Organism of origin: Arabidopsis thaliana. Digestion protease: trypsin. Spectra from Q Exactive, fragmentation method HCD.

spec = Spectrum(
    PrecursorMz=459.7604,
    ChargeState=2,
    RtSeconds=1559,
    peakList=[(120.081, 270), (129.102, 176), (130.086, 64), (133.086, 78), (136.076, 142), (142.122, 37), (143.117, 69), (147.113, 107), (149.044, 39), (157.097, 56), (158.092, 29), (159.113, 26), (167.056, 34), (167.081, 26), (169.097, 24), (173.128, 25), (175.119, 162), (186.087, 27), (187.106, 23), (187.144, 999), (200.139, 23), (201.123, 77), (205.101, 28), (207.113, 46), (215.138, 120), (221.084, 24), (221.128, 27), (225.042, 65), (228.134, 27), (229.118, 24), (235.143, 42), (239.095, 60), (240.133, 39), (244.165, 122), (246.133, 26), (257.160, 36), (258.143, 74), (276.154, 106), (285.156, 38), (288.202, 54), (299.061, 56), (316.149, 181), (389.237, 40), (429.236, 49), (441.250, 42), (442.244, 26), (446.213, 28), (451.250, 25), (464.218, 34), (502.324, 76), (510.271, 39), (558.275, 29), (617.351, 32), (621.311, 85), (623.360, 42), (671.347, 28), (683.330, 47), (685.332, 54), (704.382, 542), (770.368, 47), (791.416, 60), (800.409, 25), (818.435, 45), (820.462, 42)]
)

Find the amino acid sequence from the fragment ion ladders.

The neutral mass of the precursor (m/z 459.7604, 2+) is 917.506 Da.

From the C-terminus, the y series, with water plus one proton (19.018) as its origin:
y1 147.113: +128.095 = K
y2 276.154: +129.041 = E
y3 389.237: +113.083 = L/I
y4 502.324: +113.087 = L/I
y5 617.351: +115.027 = D
y6 704.382: +87.031 = S
What is left from the last y ion to MH+: 214.13 = a gap (could be L/I + T, in either order)

That gives [214.13 Da]SDLLEK; these steps do not settle the rest. I and L are not distinguished.

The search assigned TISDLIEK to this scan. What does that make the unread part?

The gap of 214.13 is TI, calculated 214.132.
The whole peptide comes to 917.507 Da, against 917.506 measured.

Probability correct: 99%
Explained peaks:
ion	m/z
y1-H2O	129.10
y1-NH3	130.09
y1	147.11
int. IS-CO	173.13
a2	187.14
int. IS	201.12
b2	215.14
int. DL	229.12
y2-H2O	258.14
y2	276.15
int. ISD	316.15
y3	389.24
int. ISDL	429.24
precursor-NH3++	451.25
y4	502.32
y5	617.35
y6	704.38